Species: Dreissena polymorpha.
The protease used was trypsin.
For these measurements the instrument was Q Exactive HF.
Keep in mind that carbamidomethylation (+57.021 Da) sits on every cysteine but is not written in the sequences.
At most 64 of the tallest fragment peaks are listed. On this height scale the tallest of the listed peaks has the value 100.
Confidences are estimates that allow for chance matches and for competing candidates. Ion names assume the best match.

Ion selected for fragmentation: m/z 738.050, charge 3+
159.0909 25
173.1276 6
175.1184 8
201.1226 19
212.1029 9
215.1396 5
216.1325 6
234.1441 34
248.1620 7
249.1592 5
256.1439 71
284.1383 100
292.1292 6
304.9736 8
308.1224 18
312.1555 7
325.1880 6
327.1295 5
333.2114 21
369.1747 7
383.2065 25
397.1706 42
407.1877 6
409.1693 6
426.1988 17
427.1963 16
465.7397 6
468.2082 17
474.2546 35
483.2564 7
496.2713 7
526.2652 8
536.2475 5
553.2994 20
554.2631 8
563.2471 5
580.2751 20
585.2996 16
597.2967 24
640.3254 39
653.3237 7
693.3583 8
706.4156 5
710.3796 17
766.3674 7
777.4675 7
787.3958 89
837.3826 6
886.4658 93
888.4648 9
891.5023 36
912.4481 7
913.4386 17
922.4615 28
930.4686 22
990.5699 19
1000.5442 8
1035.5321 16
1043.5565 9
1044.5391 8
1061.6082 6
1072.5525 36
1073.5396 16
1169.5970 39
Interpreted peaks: 234.1441 is y2 +SK; 333.2114 is y3 +V; 496.2713 is y4 +Y; 553.2994 is y5 +G; 640.3254 is y6 +S; 787.3958 is y7 +F; 886.4658 is y8 +V; 1072.5525 is y9 +W; 1169.5970 is y10 +P; 585.2996 is y10(2+); 212.1029 is b2 +NP; 327.1295 is b3 +D; 426.1988 is b4 +V; 597.2967 is b5 +K[Carbamyl]; 710.3796 is b6 +L; 930.4686 is b8 +YG; 465.7397 is b8(2+); 1043.5565 is b9 +L; 216.1325 is y2-H2O; 312.1555 is y6-NH3(2+); 409.1693 is b4-NH3; 580.2751 is b5-NH3; 693.3583 is b6-NH3; 912.4481 is b8-H2O; 913.4386 is b8-NH3; 256.1439 is internal-PW-CO; 284.1383 is internal-PW; 292.1292 is internal-FSG; 308.1224 is internal-SGY; 383.2065 is internal-PWV; 483.2564 is internal-PDVK[Carbamyl]; 159.0909 is imm. W
Sequences that fit:
1. NPDVK[Carbamyl]LYGLPWVFSGYVSK (fairly confident)
PTMs: carbamylation on K5; Bonds covered: 15 of 18; Measured neutral mass: 2211.128 Da; Order not shown by the fragments: N1-P2, Y7-G8, S18-K19